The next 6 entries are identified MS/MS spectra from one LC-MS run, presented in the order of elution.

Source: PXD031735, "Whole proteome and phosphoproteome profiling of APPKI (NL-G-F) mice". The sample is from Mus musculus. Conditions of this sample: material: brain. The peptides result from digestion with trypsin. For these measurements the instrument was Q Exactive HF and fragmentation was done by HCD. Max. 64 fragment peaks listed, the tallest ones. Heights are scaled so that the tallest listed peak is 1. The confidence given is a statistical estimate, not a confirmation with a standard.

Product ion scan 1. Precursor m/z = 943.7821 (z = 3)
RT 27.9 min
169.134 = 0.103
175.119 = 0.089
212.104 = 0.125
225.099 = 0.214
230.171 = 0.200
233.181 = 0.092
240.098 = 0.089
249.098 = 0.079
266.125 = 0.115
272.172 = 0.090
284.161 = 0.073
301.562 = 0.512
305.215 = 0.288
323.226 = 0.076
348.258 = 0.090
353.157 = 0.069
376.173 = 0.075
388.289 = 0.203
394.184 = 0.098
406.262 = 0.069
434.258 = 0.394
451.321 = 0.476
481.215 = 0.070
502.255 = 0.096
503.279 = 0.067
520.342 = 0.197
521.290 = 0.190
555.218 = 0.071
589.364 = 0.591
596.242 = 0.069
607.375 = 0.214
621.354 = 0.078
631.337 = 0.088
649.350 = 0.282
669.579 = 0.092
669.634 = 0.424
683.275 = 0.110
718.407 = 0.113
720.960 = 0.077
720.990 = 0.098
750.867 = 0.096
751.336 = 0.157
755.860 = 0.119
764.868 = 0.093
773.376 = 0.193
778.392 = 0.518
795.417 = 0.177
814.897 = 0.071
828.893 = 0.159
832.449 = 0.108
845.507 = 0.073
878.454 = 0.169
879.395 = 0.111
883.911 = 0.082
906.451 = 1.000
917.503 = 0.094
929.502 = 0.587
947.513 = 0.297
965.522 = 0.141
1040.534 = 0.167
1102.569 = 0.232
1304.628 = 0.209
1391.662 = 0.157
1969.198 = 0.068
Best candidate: [+304.2071]-ESQEQPVSDSHQQPNESS[+79.9663]K[+304.2071] (good)
Assignments:
169.134 = 0.103 none
175.119 = 0.089 none
212.104 = 0.125 int(PN)
225.099 = 0.214 int(SH)
230.171 = 0.200 none
233.181 = 0.092 none
240.098 = 0.089 none
249.098 = 0.079 none
266.125 = 0.115 int(HQ)
272.172 = 0.090 none
284.161 = 0.073 int(PVS)
301.562 = 0.512 none
305.215 = 0.288 intact tag
323.226 = 0.076 none
348.258 = 0.090 none
353.157 = 0.069 int(SHQ)
376.173 = 0.075 none
388.289 = 0.203 none
394.184 = 0.098 int(HQQ)
406.262 = 0.069 a1
434.258 = 0.394 b1
451.321 = 0.476 y1
481.215 = 0.070 int(SHQQ)
502.255 = 0.096 none
503.279 = 0.067 b2-H2O
520.342 = 0.197 y2-H3PO4
521.290 = 0.190 b2
555.218 = 0.071 none
589.364 = 0.591 none
596.242 = 0.069 none
607.375 = 0.214 y3-H3PO4
621.354 = 0.078 a3
631.337 = 0.088 b3-H2O
649.350 = 0.282 b3
669.579 = 0.092 none
669.634 = 0.424 none
683.275 = 0.110 none
718.407 = 0.113 none
720.960 = 0.077 none
720.990 = 0.098 none
750.867 = 0.096 none
751.336 = 0.157 none
755.860 = 0.119 b11-H2O^2
764.868 = 0.093 b11^2
773.376 = 0.193 none
778.392 = 0.518 b4
795.417 = 0.177 none
814.897 = 0.071 none
828.893 = 0.159 b12^2
832.449 = 0.108 none
845.507 = 0.073 none
878.454 = 0.169 a5
879.395 = 0.111 none
883.911 = 0.082 b13-H2O^2
906.451 = 1.000 b5
917.503 = 0.094 none
929.502 = 0.587 none
947.513 = 0.297 y6-H3PO4
965.522 = 0.141 none
1040.534 = 0.167 none
1102.569 = 0.232 b7
1304.628 = 0.209 b9
1391.662 = 0.157 b10
1969.198 = 0.068 none

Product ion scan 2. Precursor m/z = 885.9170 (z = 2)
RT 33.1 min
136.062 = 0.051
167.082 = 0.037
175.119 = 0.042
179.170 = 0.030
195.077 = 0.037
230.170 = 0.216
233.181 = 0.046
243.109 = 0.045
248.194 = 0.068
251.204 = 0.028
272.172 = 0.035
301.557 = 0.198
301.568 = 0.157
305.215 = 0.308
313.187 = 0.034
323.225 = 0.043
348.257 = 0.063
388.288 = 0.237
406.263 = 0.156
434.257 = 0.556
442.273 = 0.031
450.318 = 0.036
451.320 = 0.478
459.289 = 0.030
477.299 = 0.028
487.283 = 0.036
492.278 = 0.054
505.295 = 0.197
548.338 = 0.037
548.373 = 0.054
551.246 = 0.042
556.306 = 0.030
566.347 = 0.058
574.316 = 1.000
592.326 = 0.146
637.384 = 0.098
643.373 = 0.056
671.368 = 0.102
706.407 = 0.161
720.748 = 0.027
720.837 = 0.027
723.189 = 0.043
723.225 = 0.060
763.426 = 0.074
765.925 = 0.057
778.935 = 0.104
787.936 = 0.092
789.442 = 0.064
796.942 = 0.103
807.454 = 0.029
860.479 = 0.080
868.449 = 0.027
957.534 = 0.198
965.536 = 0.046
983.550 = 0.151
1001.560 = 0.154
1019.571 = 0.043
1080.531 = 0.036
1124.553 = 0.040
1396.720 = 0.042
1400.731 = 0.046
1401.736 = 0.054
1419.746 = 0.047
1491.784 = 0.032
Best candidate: [+304.2071]-EAS[+79.9663]PPTS[+79.9663]ADK[+304.2071] (good)
Assignments:
136.062 = 0.051 none
167.082 = 0.037 none
175.119 = 0.042 none
179.170 = 0.030 none
195.077 = 0.037 none
230.170 = 0.216 none
233.181 = 0.046 none
243.109 = 0.045 none
248.194 = 0.068 none
251.204 = 0.028 none
272.172 = 0.035 none
301.557 = 0.198 none
301.568 = 0.157 none
305.215 = 0.308 intact tag
313.187 = 0.034 none
323.225 = 0.043 none
348.257 = 0.063 none
388.288 = 0.237 none
406.263 = 0.156 a1
434.257 = 0.556 b1
442.273 = 0.031 none
450.318 = 0.036 none
451.320 = 0.478 y1
459.289 = 0.030 none
477.299 = 0.028 a2
487.283 = 0.036 b2-H2O
492.278 = 0.054 none
505.295 = 0.197 b2
548.338 = 0.037 y2-H2O
548.373 = 0.054 none
551.246 = 0.042 none
556.306 = 0.030 none
566.347 = 0.058 y2
574.316 = 1.000 b3-H3PO4
592.326 = 0.146 none
637.384 = 0.098 y3
643.373 = 0.056 none
671.368 = 0.102 b4-H3PO4
706.407 = 0.161 y4-H3PO4
720.748 = 0.027 none
720.837 = 0.027 none
723.189 = 0.043 none
723.225 = 0.060 none
763.426 = 0.074 none
765.925 = 0.057 none
778.935 = 0.104 none
787.936 = 0.092 none
789.442 = 0.064 none
796.942 = 0.103 none
807.454 = 0.029 y5-H3PO4
860.479 = 0.080 none
868.449 = 0.027 none
957.534 = 0.198 none
965.536 = 0.046 none
983.550 = 0.151 none
1001.560 = 0.154 y7-H3PO4
1019.571 = 0.043 none
1080.531 = 0.036 none
1124.553 = 0.040 none
1396.720 = 0.042 none
1400.731 = 0.046 none
1401.736 = 0.054 none
1419.746 = 0.047 none
1491.784 = 0.032 none

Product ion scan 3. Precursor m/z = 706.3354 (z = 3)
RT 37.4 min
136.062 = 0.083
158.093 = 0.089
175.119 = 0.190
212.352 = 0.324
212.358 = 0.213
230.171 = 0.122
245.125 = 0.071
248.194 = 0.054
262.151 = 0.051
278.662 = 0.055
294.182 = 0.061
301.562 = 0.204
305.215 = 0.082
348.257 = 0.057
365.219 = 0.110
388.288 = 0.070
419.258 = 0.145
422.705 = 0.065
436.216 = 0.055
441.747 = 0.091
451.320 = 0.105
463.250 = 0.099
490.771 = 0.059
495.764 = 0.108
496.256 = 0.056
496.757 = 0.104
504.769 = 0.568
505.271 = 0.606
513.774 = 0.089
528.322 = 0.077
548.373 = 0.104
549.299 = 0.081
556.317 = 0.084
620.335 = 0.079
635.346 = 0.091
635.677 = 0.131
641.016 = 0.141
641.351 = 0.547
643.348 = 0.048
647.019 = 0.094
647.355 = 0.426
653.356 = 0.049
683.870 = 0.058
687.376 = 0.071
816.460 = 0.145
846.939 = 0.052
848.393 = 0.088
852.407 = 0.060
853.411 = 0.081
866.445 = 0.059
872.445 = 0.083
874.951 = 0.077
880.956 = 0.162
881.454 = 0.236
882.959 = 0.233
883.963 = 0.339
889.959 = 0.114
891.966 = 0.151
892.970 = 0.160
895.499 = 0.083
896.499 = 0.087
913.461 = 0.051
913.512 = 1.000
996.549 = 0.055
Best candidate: [+304.2071]-NHSGS[+79.9663]RT[+79.9663]PPVALSSSR (good) or [+304.2071]-NHS[+79.9663]GSRT[+79.9663]PPVALSSSR (speculative)
Same sequence; the site is what is uncertain.
Assignments (top candidate):
136.062 = 0.083 none
158.093 = 0.089 y1-NH3
175.119 = 0.190 y1
212.352 = 0.324 none
212.358 = 0.213 none
230.171 = 0.122 none
245.125 = 0.071 y2-NH3
248.194 = 0.054 none
262.151 = 0.051 y2
278.662 = 0.055 b2^2
294.182 = 0.061 int(PPV)
301.562 = 0.204 none
305.215 = 0.082 intact tag
348.257 = 0.057 none
365.219 = 0.110 int(PPVA)
388.288 = 0.070 none
419.258 = 0.145 b1
422.705 = 0.065 none
436.216 = 0.055 y4
441.747 = 0.091 none
451.320 = 0.105 none
463.250 = 0.099 b6-H3PO4^2
490.771 = 0.059 none
495.764 = 0.108 none
496.256 = 0.056 none
496.757 = 0.104 none
504.769 = 0.568 none
505.271 = 0.606 none
513.774 = 0.089 none
528.322 = 0.077 a2
548.373 = 0.104 none
549.299 = 0.081 y5
556.317 = 0.084 b2
620.335 = 0.079 y6
635.346 = 0.091 none
635.677 = 0.131 none
641.016 = 0.141 none
641.351 = 0.547 none
643.348 = 0.048 b3
647.019 = 0.094 none
647.355 = 0.426 none
653.356 = 0.049 none
683.870 = 0.058 none
687.376 = 0.071 none
816.460 = 0.145 y8
846.939 = 0.052 none
848.393 = 0.088 none
852.407 = 0.060 none
853.411 = 0.081 none
866.445 = 0.059 none
872.445 = 0.083 none
874.951 = 0.077 none
880.956 = 0.162 none
881.454 = 0.236 none
882.959 = 0.233 none
883.963 = 0.339 none
889.959 = 0.114 none
891.966 = 0.151 none
892.970 = 0.160 none
895.499 = 0.083 y9-H2O
896.499 = 0.087 y9-H2O 13C
913.461 = 0.051 none
913.512 = 1.000 y9
996.549 = 0.055 y10-H3PO4

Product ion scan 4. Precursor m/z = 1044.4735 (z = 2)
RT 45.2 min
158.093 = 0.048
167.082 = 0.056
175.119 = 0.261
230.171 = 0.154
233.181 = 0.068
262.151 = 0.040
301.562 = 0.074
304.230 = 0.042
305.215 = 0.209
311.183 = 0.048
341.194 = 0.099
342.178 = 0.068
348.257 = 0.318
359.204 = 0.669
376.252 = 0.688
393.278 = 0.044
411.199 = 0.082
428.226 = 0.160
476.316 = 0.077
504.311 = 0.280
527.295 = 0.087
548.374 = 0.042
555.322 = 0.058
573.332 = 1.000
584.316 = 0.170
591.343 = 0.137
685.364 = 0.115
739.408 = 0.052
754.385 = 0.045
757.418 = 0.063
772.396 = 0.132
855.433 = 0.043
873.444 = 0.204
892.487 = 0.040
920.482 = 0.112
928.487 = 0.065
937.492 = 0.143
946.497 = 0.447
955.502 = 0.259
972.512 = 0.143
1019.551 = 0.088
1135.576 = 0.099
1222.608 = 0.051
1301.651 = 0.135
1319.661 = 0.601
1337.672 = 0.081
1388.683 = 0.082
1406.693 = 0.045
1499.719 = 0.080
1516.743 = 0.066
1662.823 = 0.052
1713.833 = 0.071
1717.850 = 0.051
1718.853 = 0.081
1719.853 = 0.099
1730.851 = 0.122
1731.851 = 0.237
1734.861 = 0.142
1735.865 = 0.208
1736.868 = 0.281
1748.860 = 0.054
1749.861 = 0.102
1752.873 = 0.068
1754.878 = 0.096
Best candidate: [+304.2071]-AQS[+79.9663]PSYVTSTGVS[+79.9663]PSR (good)
Assignments:
158.093 = 0.048 y1-NH3
167.082 = 0.056 none
175.119 = 0.261 y1
230.171 = 0.154 none
233.181 = 0.068 none
262.151 = 0.040 y2
301.562 = 0.074 none
304.230 = 0.042 none
305.215 = 0.209 intact tag
311.183 = 0.048 none
341.194 = 0.099 y3-H2O
342.178 = 0.068 y3-NH3
348.257 = 0.318 a1
359.204 = 0.669 y3
376.252 = 0.688 b1
393.278 = 0.044 none
411.199 = 0.082 none
428.226 = 0.160 y4-H3PO4
476.316 = 0.077 a2
504.311 = 0.280 b2
527.295 = 0.087 y5-H3PO4
548.374 = 0.042 none
555.322 = 0.058 none
573.332 = 1.000 b3-H3PO4
584.316 = 0.170 y6-H3PO4
591.343 = 0.137 none
685.364 = 0.115 y7-H3PO4
739.408 = 0.052 none
754.385 = 0.045 none
757.418 = 0.063 b5-H3PO4
772.396 = 0.132 y8-H3PO4
855.433 = 0.043 none
873.444 = 0.204 y9-H3PO4
892.487 = 0.040 none
920.482 = 0.112 b6-H3PO4
928.487 = 0.065 none
937.492 = 0.143 none
946.497 = 0.447 none
955.502 = 0.259 none
972.512 = 0.143 y10-H3PO4
1019.551 = 0.088 b7-H3PO4
1135.576 = 0.099 y11-H3PO4
1222.608 = 0.051 y12-H3PO4
1301.651 = 0.135 none
1319.661 = 0.601 y13-H3PO4
1337.672 = 0.081 none
1388.683 = 0.082 none
1406.693 = 0.045 none
1499.719 = 0.080 none
1516.743 = 0.066 none
1662.823 = 0.052 none
1713.833 = 0.071 none
1717.850 = 0.051 none
1718.853 = 0.081 none
1719.853 = 0.099 none
1730.851 = 0.122 none
1731.851 = 0.237 none
1734.861 = 0.142 none
1735.865 = 0.208 none
1736.868 = 0.281 none
1748.860 = 0.054 none
1749.861 = 0.102 none
1752.873 = 0.068 none
1754.878 = 0.096 none

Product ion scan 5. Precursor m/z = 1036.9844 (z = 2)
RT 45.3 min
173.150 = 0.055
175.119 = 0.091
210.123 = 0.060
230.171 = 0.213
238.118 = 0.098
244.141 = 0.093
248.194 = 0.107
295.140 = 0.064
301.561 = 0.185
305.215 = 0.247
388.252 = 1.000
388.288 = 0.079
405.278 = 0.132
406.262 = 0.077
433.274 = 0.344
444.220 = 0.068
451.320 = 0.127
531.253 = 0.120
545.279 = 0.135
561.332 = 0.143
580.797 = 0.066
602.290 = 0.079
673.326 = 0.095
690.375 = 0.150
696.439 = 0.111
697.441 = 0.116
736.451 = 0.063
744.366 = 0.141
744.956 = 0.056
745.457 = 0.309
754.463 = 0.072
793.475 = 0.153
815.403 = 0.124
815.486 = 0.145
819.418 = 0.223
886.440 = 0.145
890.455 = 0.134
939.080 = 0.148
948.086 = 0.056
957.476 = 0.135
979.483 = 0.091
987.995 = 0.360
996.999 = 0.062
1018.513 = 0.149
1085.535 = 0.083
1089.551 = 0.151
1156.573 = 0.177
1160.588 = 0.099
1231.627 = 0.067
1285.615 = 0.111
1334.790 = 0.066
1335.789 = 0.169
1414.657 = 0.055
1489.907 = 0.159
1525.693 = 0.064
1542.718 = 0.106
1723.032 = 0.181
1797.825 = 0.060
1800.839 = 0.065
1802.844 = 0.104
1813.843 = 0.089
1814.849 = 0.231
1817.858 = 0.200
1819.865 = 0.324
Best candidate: [+304.2071]-QQEEAQAAAAAASAES[+79.9663]R (firm)
Assignments:
173.150 = 0.055 none
175.119 = 0.091 y1
210.123 = 0.060 none
230.171 = 0.213 none
238.118 = 0.098 none
244.141 = 0.093 y2-H3PO4
248.194 = 0.107 none
295.140 = 0.064 none
301.561 = 0.185 none
305.215 = 0.247 intact tag
388.252 = 1.000 none
388.288 = 0.079 none
405.278 = 0.132 a1
406.262 = 0.077 none
433.274 = 0.344 b1
444.220 = 0.068 y4-H3PO4
451.320 = 0.127 none
531.253 = 0.120 y5-H3PO4
545.279 = 0.135 none
561.332 = 0.143 b2
580.797 = 0.066 none
602.290 = 0.079 y6-H3PO4
673.326 = 0.095 y7-H3PO4
690.375 = 0.150 b3
696.439 = 0.111 none
697.441 = 0.116 none
736.451 = 0.063 none
744.366 = 0.141 y8-H3PO4
744.956 = 0.056 none
745.457 = 0.309 none
754.463 = 0.072 none
793.475 = 0.153 none
815.403 = 0.124 y9-H3PO4
815.486 = 0.145 none
819.418 = 0.223 b4
886.440 = 0.145 y10-H3PO4
890.455 = 0.134 b5
939.080 = 0.148 none
948.086 = 0.056 none
957.476 = 0.135 y11-H3PO4
979.483 = 0.091 none
987.995 = 0.360 prec-H3PO4^2
996.999 = 0.062 none
1018.513 = 0.149 b6
1085.535 = 0.083 y12-H3PO4
1089.551 = 0.151 b7
1156.573 = 0.177 y13-H3PO4
1160.588 = 0.099 b8
1231.627 = 0.067 b9
1285.615 = 0.111 none
1334.790 = 0.066 none
1335.789 = 0.169 none
1414.657 = 0.055 y15-H3PO4
1489.907 = 0.159 none
1525.693 = 0.064 none
1542.718 = 0.106 y16-H3PO4
1723.032 = 0.181 none
1797.825 = 0.060 none
1800.839 = 0.065 none
1802.844 = 0.104 none
1813.843 = 0.089 none
1814.849 = 0.231 none
1817.858 = 0.200 none
1819.865 = 0.324 none

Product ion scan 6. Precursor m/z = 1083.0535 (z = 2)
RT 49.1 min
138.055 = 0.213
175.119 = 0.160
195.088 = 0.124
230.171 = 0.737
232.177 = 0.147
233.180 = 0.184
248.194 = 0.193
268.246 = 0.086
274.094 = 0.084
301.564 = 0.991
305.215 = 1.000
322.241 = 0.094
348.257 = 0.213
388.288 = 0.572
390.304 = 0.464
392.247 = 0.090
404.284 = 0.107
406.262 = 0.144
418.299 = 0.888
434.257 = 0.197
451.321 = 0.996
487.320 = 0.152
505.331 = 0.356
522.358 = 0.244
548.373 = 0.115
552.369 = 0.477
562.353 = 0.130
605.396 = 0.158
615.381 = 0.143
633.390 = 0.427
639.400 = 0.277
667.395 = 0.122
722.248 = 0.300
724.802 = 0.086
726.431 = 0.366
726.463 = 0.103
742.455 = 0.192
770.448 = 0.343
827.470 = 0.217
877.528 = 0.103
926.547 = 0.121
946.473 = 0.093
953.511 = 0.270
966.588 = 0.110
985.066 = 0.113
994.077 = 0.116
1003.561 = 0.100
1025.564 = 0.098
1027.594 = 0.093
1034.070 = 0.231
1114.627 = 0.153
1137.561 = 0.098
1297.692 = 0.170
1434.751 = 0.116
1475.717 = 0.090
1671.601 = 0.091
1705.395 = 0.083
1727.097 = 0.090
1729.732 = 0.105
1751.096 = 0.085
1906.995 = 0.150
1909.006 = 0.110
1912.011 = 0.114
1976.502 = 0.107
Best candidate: [+304.2071]-ISQHGGS[+79.9663]STSLSSTK[+304.2071] (good)
Assignments:
138.055 = 0.213 none
175.119 = 0.160 none
195.088 = 0.124 int(HG)
230.171 = 0.737 none
232.177 = 0.147 none
233.180 = 0.184 none
248.194 = 0.193 none
268.246 = 0.086 none
274.094 = 0.084 none
301.564 = 0.991 none
305.215 = 1.000 intact tag
322.241 = 0.094 none
348.257 = 0.213 none
388.288 = 0.572 none
390.304 = 0.464 a1
392.247 = 0.090 none
404.284 = 0.107 none
406.262 = 0.144 none
418.299 = 0.888 b1
434.257 = 0.197 none
451.321 = 0.996 y1
487.320 = 0.152 b2-H2O
505.331 = 0.356 b2
522.358 = 0.244 none
548.373 = 0.115 none
552.369 = 0.477 y2
562.353 = 0.130 none
605.396 = 0.158 a3
615.381 = 0.143 b3-H2O
633.390 = 0.427 b3
639.400 = 0.277 y3
667.395 = 0.122 none
722.248 = 0.300 none
724.802 = 0.086 none
726.431 = 0.366 y4
726.463 = 0.103 none
742.455 = 0.192 a4
770.448 = 0.343 b4
827.470 = 0.217 b5
877.528 = 0.103 none
926.547 = 0.121 y6
946.473 = 0.093 none
953.511 = 0.270 b7-H3PO4
966.588 = 0.110 none
985.066 = 0.113 none
994.077 = 0.116 none
1003.561 = 0.100 none
1025.564 = 0.098 none
1027.594 = 0.093 y7
1034.070 = 0.231 prec-H3PO4^2
1114.627 = 0.153 y8
1137.561 = 0.098 none
1297.692 = 0.170 y11-H3PO4
1434.751 = 0.116 y12-H3PO4
1475.717 = 0.090 none
1671.601 = 0.091 none
1705.395 = 0.083 none
1727.097 = 0.090 none
1729.732 = 0.105 none
1751.096 = 0.085 none
1906.995 = 0.150 none
1909.006 = 0.110 none
1912.011 = 0.114 none
1976.502 = 0.107 none